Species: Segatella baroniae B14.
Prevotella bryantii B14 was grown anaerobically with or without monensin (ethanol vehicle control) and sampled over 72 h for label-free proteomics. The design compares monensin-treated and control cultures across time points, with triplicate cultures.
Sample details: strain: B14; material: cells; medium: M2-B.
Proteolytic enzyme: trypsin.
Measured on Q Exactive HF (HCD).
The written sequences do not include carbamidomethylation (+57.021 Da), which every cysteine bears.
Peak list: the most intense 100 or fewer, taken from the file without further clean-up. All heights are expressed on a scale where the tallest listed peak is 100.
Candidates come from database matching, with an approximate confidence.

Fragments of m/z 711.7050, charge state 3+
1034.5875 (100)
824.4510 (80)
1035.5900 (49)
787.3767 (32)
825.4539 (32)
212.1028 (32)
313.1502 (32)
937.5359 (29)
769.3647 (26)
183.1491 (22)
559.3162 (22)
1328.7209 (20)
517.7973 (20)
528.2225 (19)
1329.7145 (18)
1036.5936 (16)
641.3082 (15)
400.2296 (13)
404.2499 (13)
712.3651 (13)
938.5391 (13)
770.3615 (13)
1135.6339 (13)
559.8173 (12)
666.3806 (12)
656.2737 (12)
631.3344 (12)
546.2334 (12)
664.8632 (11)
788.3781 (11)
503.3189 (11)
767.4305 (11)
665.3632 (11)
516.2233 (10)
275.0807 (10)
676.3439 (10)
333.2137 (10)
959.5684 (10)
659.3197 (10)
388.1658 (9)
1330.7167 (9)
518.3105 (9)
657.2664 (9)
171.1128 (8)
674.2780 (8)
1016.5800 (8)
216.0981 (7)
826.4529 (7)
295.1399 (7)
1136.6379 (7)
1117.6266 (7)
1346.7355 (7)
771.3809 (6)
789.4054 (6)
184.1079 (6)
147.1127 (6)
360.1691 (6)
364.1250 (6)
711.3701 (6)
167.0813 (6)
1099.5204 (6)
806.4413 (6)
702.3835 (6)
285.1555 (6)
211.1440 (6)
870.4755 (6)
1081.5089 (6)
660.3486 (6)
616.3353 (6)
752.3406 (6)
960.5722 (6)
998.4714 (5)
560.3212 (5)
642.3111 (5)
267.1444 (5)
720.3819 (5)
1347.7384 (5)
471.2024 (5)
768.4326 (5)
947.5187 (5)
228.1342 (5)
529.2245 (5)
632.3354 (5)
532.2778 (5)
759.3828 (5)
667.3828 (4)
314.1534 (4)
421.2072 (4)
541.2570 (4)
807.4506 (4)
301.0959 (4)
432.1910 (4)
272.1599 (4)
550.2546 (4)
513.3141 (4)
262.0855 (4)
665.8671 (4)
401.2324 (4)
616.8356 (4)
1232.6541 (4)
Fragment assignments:
147.1127 → y1
171.1128 → b2
183.1491 → int(PI-CO)
184.1079 → int(PN-CO)
211.1440 → int(PI)
212.1028 → int(PN)
216.0981 → int(NT)
228.1342 → int(GGL)
262.0855 → int(TC)
272.1599 → b3
275.0807 → int(CGG)
295.1399 → int(PNT-H2O)
313.1502 → int(PNT)
314.1534 → int(PNT) isotope
333.2137 → y3
388.1658 → int(CGGL)
404.2499 → y4
421.2072 → int(GTYV)
432.1910 → b4
471.2024 → b5-H2O
503.3189 → y5
517.7973 → y10^2
528.2225 → b6-H2O
529.2245 → b6-H2O isotope
532.2778 → int(PIGTY)
546.2334 → b6
559.3162 → y11-H2O^2
559.8173 → y11-H2O^2 isotope
560.3212 → y11-H2O^2 2nd isotope
616.3353 → y12-H2O^2
616.8356 → y12-H2O^2 isotope
641.3082 → b7-H2O
642.3111 → b7-H2O isotope
659.3197 → b7
664.8632 → y13-H2O^2
665.3632 → y13-H2O^2 isotope
665.8671 → y13-H2O^2 2nd isotope
666.3806 → y6
667.3828 → y6 isotope
759.3828 → a8
767.4305 → y7
768.4326 → y7 isotope
769.3647 → b8-H2O
770.3615 → b8-H2O isotope
787.3767 → b8
788.3781 → b8 isotope
806.4413 → y8-H2O
807.4506 → y8-H2O isotope
824.4510 → y8
825.4539 → y8 isotope
826.4529 → y8 2nd isotope
937.5359 → y9
938.5391 → y9 isotope
998.4714 → b10
1016.5800 → y10-H2O
1034.5875 → y10
1035.5900 → y10 isotope
1036.5936 → y10 2nd isotope
1081.5089 → b11-H2O
1099.5204 → b11
1117.6266 → y11-H2O
1135.6339 → y11
1136.6379 → y11 isotope
1232.6541 → y12-NH3
1328.7209 → y13-H2O
1329.7145 → y13-H2O isotope
1330.7167 → y13-H2O 2nd isotope
1346.7355 → y13
1347.7384 → y13 isotope
Best candidate: IGTCGGLQPNTPIGTYVASVK [0.99]
Mods: only the fixed ones | Chemical formula: C93H153N25O30S | Calculated mass: 2132.0936 Da | Precursor error: -0.2 ppm | Bonds covered: 16 of 20 | Protein: Uridine phosphorylase (udp, D8DYI9) | Measured neutral mass: 2132.093 Da | Order not shown by the fragments: I1-G2, P9-N10, S19-V20